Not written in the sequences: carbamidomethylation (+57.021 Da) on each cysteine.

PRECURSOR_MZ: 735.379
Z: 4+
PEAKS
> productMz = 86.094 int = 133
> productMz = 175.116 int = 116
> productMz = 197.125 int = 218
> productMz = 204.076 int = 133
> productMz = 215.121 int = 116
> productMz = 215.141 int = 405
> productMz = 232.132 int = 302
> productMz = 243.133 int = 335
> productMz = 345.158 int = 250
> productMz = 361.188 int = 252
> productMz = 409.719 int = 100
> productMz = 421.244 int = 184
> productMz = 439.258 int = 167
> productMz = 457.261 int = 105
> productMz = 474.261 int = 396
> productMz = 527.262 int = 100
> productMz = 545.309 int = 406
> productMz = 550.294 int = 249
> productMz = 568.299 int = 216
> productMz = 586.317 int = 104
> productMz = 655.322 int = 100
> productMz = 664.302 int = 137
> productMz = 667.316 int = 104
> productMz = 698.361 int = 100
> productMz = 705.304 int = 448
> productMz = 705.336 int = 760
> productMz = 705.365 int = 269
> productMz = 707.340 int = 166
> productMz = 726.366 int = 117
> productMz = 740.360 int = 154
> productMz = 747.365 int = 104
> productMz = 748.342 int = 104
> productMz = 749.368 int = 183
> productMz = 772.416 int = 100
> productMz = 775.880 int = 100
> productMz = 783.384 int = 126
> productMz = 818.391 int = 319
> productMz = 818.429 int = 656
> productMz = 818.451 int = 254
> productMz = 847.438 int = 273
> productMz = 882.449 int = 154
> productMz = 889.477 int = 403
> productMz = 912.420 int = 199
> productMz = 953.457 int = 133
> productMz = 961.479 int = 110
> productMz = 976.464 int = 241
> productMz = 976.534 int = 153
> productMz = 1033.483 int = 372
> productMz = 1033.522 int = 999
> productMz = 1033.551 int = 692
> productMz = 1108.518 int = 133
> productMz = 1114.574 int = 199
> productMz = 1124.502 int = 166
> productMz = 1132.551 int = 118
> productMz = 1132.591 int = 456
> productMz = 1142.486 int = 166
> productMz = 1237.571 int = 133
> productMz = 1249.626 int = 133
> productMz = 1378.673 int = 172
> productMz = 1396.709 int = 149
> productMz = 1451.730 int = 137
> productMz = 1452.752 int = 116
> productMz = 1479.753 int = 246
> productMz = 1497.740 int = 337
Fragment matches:
ion	m/z
y_1 +R	175.12
y_3 +EG	361.19
y_4 +L	474.26
y_5 +A	545.31
y_6 +C	705.34
y_7 +L	818.43
y_7++	409.72
y_8 +A	889.48
y_10 +GS	1033.52
y_11 +V	1132.59
b_2 +EL	243.13
b_4 +LT	457.26
b_5 +E	586.32
b_8 +FGY	953.46
b_13	1497.74
b_13++	749.37
b_15++ +PV	847.44
y_11-H2O	1114.57
y_26-NH3++	1396.71
b_4-H2O	439.26
b_5-H2O	568.30
b_11-H2O	1249.63
b_12-H2O	1378.67
b_13-H2O++	740.36
a_2	215.14
Peptide candidates:
1) ELLTEFGYKGEETPVIVGSALCALEGR [confident, 99%]
Modifications: only the fixed ones
Calculated monoisotopic mass: 2937.4794 Da
Explained intensity: 51%
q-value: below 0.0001
Taxon: Homo sapiens
Order not fixed by the main ion series: E1-L2, L3-T4, F6-Y8, K9-T13, P14-V15, G18-S19, E25-G26

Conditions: Source species: Homo sapiens. Recorded for this sample: material: induced pluripotent stem cells; strain: 32R1-P32. The enzyme used for digestion was trypsin. Instrument used: TripleTOF 5600.